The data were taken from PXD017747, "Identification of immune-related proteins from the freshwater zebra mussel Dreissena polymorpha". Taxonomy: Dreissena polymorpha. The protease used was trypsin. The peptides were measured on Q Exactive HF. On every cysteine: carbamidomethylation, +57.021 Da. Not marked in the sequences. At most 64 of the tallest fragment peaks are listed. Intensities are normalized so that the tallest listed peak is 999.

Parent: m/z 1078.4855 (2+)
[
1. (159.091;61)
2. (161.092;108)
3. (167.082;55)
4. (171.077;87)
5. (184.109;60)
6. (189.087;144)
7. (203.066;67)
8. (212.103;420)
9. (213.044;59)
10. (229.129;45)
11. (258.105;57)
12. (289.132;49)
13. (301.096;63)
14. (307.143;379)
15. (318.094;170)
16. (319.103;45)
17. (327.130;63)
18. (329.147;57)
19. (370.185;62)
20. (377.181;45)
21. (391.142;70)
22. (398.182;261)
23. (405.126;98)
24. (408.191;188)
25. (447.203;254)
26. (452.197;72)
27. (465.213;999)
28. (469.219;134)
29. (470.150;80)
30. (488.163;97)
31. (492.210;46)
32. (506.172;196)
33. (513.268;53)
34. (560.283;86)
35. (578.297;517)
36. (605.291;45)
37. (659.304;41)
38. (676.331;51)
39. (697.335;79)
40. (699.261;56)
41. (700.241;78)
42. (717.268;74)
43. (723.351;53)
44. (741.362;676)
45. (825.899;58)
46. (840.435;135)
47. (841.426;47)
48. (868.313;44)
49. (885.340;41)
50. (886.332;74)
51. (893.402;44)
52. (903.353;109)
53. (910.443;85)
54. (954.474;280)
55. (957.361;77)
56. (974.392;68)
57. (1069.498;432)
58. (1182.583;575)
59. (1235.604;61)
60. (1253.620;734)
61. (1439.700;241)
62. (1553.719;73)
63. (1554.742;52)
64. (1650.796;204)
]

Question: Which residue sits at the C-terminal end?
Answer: Lysine [K].

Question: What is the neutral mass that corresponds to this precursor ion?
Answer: The m/z less the proton mass (1.00728), all multiplied by 2, is 2154.956 Da.

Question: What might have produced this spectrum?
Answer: TSSDDPNWALDNVYIGTCK - 99%

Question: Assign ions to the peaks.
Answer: [(465.213, "y(4)"), (1253.620, "y(11)"), (741.362, "y(6)"), (1182.583, "y(10)"), (578.297, "y(5)"), (1069.498, "y(9)"), (212.103, "PN internal"), (307.143, "y(2)"), (954.474, "y(8)"), (398.182, "PNW internal"), (447.203, "y(4)-H2O"), (1439.700, "y(12)"), (1650.796, "y(14)"), (506.172, "b(5)"), (408.191, "y(3)"), (318.094, "SDD internal"), (189.087, "b(2)"), (840.435, "y(7)"), (469.219, "PNWA internal"), (903.353, "b(8)"), (161.092, "a(2)"), (405.126, "SSDD internal"), (488.163, "b(5)-H2O"), (171.077, "b(2)-H2O"), (560.283, "y(5)-H2O"), (697.335, "PNWALD internal"), (700.241, "b(7)-NH3"), (957.361, "b(9)-NH3"), (717.268, "b(7)"), (391.142, "b(4)"), (974.392, "b(9)"), (203.066, "SD internal"), (327.130, "DPN internal"), (1235.604, "y(11)-H2O"), (159.091, "imm W"), (184.109, "PN-CO internal"), (825.899, "y(14)^2"), (329.147, "DNV internal"), (258.105, "b(3)-H2O"), (699.261, "b(7)-H2O"), (723.351, "y(6)-H2O"), (289.132, "y(2)-H2O"), (492.210, "DNVY internal"), (377.181, "NVY internal"), (885.340, "b(8)-H2O")]

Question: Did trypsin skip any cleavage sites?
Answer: None present.

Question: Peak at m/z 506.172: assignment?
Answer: The annotation at m/z 506.172 is b(5), which stands for the first 5 residues (TSSDD), charge 1+.

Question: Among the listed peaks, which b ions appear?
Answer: b2, b4, b5, b7, b8 and b9.

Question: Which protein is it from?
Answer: Reelin (DPMN_004902, A0A9D4RW06), residues 771 to 789.